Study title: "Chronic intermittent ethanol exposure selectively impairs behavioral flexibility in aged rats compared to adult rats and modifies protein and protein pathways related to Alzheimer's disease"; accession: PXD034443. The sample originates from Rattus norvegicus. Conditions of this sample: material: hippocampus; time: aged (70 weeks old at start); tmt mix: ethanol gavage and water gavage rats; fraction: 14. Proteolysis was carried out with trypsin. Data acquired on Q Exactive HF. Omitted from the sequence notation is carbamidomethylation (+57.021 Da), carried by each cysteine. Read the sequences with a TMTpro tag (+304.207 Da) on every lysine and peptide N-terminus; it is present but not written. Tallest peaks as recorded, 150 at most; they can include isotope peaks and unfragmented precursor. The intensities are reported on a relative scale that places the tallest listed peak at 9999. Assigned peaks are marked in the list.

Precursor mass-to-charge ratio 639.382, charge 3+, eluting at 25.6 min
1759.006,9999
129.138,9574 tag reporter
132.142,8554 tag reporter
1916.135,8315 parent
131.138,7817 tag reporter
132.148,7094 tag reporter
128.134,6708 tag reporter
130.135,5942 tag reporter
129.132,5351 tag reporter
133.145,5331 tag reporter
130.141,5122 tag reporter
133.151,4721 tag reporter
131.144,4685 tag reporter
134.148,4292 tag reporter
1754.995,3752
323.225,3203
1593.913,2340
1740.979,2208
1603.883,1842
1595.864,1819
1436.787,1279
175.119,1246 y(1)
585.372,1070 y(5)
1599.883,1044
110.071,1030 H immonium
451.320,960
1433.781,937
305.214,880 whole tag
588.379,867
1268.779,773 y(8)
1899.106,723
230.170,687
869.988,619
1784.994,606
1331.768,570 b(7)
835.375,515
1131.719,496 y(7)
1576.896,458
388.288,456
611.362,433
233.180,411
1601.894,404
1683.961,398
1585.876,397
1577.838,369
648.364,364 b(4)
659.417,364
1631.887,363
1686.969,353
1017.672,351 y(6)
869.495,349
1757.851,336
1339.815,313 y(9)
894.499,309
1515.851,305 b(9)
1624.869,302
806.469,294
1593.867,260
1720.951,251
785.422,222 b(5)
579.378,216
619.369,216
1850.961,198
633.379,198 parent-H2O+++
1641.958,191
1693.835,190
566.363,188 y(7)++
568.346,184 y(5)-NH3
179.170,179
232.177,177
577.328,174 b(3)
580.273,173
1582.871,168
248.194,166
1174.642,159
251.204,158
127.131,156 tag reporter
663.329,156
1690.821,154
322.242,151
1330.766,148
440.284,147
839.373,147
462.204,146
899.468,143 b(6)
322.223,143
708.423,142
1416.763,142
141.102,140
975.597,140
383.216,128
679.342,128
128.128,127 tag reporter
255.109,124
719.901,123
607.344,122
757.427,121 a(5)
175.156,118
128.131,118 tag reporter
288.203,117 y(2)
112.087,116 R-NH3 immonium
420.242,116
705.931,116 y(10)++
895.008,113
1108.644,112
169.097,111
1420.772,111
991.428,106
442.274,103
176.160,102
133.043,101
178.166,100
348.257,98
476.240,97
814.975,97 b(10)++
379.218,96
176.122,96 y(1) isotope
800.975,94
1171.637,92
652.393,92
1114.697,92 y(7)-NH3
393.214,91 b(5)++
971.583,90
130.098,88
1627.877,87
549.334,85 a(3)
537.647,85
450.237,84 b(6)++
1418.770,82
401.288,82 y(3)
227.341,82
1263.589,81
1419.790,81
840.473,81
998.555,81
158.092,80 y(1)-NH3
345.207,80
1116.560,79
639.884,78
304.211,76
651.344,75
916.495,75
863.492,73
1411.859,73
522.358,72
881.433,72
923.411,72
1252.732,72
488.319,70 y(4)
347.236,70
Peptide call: NSAAHNKPSLIR (probable)
Mods: only the fixed ones
Calculated monoisotopic mass: 1915.1249 Da
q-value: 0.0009
Protein: Cullin-associated NEDD8-dissociated protein 1 (Cand1, P97536)
Taxon: Rattus norvegicus
Neutral mass: 1915.124 Da
Specificity: one end was not made by the enzyme